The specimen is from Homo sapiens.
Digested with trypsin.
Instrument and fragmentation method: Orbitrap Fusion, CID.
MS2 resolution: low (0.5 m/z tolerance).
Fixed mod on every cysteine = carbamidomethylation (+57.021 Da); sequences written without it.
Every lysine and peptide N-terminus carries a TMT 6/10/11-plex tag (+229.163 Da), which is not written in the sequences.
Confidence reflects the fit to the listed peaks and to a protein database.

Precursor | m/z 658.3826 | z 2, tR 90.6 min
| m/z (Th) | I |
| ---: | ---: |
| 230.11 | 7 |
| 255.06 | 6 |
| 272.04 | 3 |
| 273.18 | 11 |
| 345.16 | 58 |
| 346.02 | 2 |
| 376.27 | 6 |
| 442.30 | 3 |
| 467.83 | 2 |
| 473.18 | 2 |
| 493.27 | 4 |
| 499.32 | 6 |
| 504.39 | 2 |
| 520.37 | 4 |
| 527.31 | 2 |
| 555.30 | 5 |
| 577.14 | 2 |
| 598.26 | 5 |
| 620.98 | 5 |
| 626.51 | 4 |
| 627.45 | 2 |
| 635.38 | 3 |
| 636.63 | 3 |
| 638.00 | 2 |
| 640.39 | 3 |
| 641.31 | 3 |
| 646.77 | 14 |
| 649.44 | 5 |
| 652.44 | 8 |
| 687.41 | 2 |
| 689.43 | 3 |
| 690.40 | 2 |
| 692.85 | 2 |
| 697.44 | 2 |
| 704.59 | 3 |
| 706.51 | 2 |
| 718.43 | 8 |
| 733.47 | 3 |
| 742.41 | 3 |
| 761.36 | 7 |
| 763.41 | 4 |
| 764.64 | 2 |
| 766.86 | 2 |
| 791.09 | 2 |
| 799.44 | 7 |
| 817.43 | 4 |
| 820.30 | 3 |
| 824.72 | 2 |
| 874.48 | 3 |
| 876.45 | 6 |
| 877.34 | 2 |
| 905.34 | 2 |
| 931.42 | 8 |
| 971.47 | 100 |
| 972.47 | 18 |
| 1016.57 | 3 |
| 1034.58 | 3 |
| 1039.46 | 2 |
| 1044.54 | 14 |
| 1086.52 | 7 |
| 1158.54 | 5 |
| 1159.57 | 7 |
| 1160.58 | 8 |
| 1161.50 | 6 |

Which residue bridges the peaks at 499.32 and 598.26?
The spacing of 98.94 matches valine (V), whose residue mass is 99.07.

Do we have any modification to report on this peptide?
None to report.

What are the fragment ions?
y2 (272.04) | y5 (499.32) | y6 (598.26) | y7 (761.36) | y9 (971.47) | b1 (345.16) | b3 (555.30) | b4 (718.43) | b5 (817.43) | b7 (931.42) | b8 (1044.54) | y2-NH3 (255.06) | b5-H2O (799.44) | a3 (527.31) | a8 (1016.57) | y9 13C (972.47)

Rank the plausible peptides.
DPIYVGGLPR
Probability: 0.99

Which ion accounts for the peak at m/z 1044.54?
Assignment for m/z 1044.54: b8, i.e. the first 8 residues (DPIYVGGL), charge 1+.